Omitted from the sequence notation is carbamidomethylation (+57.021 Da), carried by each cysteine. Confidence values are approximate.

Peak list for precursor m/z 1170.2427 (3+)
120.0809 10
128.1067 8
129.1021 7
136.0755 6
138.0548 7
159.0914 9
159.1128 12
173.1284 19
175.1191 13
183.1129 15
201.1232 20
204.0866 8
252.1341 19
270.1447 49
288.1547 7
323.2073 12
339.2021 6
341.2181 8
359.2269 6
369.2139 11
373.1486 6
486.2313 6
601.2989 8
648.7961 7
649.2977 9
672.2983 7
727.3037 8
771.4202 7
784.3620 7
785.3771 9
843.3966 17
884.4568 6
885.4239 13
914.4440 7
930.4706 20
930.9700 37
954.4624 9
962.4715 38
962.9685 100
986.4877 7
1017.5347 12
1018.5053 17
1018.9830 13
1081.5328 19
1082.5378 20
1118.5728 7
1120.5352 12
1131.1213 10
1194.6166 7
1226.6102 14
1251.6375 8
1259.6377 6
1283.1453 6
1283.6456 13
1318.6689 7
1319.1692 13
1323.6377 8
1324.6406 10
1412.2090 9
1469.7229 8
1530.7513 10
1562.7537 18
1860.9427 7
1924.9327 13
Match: VTSVGEDWAILVWEPPKYDGGQPVTGYLM[+15.9949]ER [strong, 90%]
Precursor error: +1.2 ppm | Precursor neutral mass: 3507.706 Da | Order not shown by the fragments: V1-T2, V4-E14, P15-D19, G20-Q22, P23-V24, G26-E30
Interpreted peaks: 136.0755 (immonium Y), 159.0914 (immonium W), 173.1284 (a2), 175.1191 (y1), 183.1129 (b2-H2O), 201.1232 (b2), 270.1447 (b3-H2O), 288.1547 (b3), 323.2073 (internal-PPK), 369.2139 (b4-H2O), 373.1486 (internal-DWA), 486.2313 (internal-DWAI), 601.2989 (internal-PPKYD), 784.3620 (y6), 885.4239 (y7), 930.4706 (y17-CH4SO 2+), 930.9700 (y17-CH4SO 2+ isotope), 962.4715 (y17 2+), 1017.5347 (y9-CH4SO), 1081.5328 (y9), 1082.5378 (y9 isotope), 1259.6377 (y12-CH4SO), 1323.6377 (y12), 1324.6406 (y12 isotope)

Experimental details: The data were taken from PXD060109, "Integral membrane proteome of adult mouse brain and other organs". The sample material stems from Mus musculus. Sample details: genotype: wild type; material: skeletal muscle; extract: integral membrane fraction (carbonate-extracted); time: adult. Digestion protease: trypsin.